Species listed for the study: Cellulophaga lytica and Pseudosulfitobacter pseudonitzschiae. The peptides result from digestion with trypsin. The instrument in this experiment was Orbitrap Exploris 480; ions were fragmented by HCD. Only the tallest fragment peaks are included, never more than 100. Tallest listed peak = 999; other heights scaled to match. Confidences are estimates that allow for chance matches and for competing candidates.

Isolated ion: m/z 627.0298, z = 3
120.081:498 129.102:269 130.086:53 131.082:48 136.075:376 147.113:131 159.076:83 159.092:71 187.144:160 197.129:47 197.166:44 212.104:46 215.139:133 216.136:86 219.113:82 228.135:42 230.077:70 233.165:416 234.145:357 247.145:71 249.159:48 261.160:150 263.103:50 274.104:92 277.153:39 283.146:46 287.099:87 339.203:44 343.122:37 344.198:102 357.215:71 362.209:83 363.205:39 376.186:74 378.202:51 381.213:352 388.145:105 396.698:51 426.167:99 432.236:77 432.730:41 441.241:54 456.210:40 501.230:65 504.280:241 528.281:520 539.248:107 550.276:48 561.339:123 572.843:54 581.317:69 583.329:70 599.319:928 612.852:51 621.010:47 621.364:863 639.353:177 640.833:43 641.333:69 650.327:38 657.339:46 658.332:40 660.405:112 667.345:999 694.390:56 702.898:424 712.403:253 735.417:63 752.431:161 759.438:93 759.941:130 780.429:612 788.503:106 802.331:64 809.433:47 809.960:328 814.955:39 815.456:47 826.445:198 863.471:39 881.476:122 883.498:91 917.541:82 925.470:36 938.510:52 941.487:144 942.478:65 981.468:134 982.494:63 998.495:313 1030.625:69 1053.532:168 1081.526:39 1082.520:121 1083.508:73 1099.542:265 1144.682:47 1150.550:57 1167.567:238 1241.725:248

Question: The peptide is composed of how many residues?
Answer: The peptide is 16 residues long.

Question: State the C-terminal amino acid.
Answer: Arginine (R).

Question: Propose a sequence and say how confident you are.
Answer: LFTLYPNLEKVATTLR, probability 99%

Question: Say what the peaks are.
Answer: 621.364 [y11^2] | 120.081 [immonium F] | 702.898 [y12^2] | 233.165 [a2] | 136.075 [immonium Y] | 809.960 [y14^2] | 1241.725 [y11] | 261.160 [b2] | 759.941 [y13^2 isotope] | 561.339 [y5] | 660.405 [y6] | 788.503 [y7] | 344.198 [b3-18] | 759.438 [y13^2] | 883.498 [y15^2] | 362.209 [b3] | 917.541 [y8] | 1030.625 [y9] | 735.417 [b6] | 694.390 [y12-17^2] | 572.843 [y10^2] | 612.852 [y11-17^2] | 378.202 [int TLY] | 1144.682 [y10]
Further peaks fit a co-eluting peptide: KLDFYITGDNLAFFSK, 3+, precursor 626.99. Ions: 147.113 [y1] | 234.145 [y2] | 357.215 [b3] | 381.213 [y3] | 504.280 [b4] | 528.281 [y4] | 599.319 [y5] | 667.345 [b5] | 712.403 [y6] | 780.429 [b6] | 826.445 [y7] | 881.476 [b7] | 998.495 [y9] | 1053.532 [b9] | 1099.542 [y10] | 1167.567 [b10]